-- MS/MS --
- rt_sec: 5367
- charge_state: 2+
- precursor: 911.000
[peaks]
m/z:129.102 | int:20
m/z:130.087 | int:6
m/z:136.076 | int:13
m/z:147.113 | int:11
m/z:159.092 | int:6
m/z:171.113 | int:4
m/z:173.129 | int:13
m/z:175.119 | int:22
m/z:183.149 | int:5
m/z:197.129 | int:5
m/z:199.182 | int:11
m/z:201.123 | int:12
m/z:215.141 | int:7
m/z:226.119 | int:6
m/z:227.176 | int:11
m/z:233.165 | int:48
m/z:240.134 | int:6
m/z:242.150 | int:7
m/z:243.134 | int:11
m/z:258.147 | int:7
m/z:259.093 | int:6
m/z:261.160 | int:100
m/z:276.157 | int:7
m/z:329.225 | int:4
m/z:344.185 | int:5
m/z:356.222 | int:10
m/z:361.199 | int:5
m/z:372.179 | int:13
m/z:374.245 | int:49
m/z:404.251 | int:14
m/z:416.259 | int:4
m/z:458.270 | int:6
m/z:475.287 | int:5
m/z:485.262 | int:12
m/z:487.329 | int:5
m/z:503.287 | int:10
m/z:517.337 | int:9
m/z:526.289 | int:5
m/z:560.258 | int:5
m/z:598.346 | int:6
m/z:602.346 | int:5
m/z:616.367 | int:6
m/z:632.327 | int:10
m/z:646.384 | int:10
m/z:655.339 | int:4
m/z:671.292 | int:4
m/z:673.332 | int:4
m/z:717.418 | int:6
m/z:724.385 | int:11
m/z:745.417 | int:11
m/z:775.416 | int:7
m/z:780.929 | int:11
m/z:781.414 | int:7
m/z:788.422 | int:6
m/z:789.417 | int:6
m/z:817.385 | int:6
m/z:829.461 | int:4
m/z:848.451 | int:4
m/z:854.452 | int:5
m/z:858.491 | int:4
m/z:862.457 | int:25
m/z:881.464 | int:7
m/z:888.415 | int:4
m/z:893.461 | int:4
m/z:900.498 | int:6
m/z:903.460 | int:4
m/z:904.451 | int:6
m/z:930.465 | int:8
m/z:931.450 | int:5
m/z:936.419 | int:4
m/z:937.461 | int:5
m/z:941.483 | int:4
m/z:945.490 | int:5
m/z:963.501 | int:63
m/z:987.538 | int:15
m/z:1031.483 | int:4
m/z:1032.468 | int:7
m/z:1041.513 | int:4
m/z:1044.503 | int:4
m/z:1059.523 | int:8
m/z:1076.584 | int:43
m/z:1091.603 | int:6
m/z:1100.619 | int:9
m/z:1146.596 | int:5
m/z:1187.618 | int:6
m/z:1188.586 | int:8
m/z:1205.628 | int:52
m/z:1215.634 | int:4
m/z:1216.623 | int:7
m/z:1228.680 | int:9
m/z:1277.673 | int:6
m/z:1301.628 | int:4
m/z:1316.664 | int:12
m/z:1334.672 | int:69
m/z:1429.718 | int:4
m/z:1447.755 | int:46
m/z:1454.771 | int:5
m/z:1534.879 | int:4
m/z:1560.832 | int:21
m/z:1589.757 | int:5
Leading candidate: LFLLEEITSEELKEK
Match probability: 0.99
Formula: C83H137N17O28
Share of listed intensity explained: 68%
Bond coverage: 14 of 14
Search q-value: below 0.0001
Protein: Little elongation complex subunit 2 (ICE2, Q659A1)
Order not shown by the fragments: none
Assigned peaks:
261.160	b2
1334.672	y11
963.501	y8
1205.628	y10
374.245	b3
233.165	a2
1447.755	y12
1076.584	y9
862.457	y7
1560.832	y13
129.102	y1-H2O
404.251	y3
372.179	internal LEE
1316.664	y11-H2O
485.262	internal LLEE
199.182	internal LL-CO
780.929	y13^2
243.134	internal LE
227.176	internal LL
147.113	y1
724.385	y12^2
745.417	b6
646.384	y5
503.287	internal FLLE
517.337	y4
1188.586	y10-NH3
276.157	y2
215.141	internal IT
775.416	y6
258.147	y2-H2O
1187.618	y10-H2O
130.087	y1-NH3
717.418	a6
616.367	b5
259.093	internal EE
197.129	internal IT-H2O
854.452	y14^2
487.329	b4
344.185	internal EIT
945.490	y8-H2O
858.491	b7

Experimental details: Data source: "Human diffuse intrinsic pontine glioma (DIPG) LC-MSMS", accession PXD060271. Biological source: Homo sapiens. Digestion: trypsin. Mass spectrometer Q Exactive HF, fragmentation HCD.